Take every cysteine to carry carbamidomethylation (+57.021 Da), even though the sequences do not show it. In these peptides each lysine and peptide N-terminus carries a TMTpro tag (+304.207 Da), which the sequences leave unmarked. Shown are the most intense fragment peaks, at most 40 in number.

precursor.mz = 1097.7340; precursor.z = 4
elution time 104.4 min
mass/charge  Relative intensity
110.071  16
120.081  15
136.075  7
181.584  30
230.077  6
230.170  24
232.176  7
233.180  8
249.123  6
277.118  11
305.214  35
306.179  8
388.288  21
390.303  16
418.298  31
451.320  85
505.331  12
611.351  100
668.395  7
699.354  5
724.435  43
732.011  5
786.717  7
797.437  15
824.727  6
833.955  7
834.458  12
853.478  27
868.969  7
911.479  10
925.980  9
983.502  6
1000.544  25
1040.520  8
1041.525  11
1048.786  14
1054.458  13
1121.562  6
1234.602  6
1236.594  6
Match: ISYENEGHKS[Phospho]DNEFDDNDDDDNMFEICK
Match probability: 0.99
Chemical formula: C163[13C]21H275N40[15N]6O71PS2; Monoisotopic mass: 4386.9028 Da; Error: +0.9 ppm; Explained intensity: 75%; Bond coverage: 13 of 27; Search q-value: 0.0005; Protein: CDC73 domain-containing protein, putative (PF3D7_0520700, Q8I3Q4); Residues: 607-634; Organism: Plasmodium falciparum
Interpreted peaks:
ion	m/z
y2	611.351
y1	451.320
y3	724.435
tag ion	305.214
b1	418.298
y4	853.478
y5	1000.544
H immonium	110.071
a1	390.303
F immonium	120.081
b4	797.437
b2	505.331
b9++ isotope	834.458
int. EF	277.118
b5	911.479
b11-H3PO4++	925.980
b6	1040.520
y2++	306.179
b9++	833.955
Y immonium	136.075
b3	668.395
int. EF-CO	249.123
int. DN	230.077
b8	1234.602

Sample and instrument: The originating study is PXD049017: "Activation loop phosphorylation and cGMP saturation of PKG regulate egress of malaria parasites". Origin (species): Plasmodium falciparum 3D7. Recorded for this sample: strain: 3D7; material: schizonts; treatment: compound 2 for 2 h then washout for 15 min; extract: phosphopeptides (SMOAC TiO2 and Fe-NTA), high pH reversed-phase fraction; tmt mix: PKG-GFP control, pkg T695A and pkg T695E lines (rapamycin treated), 3 biological x 2 technical replicates; fraction: 4. Peptides were generated by digestion with trypsin. Mass spectrometer: Orbitrap Eclipse. Fragmentation method: HCD.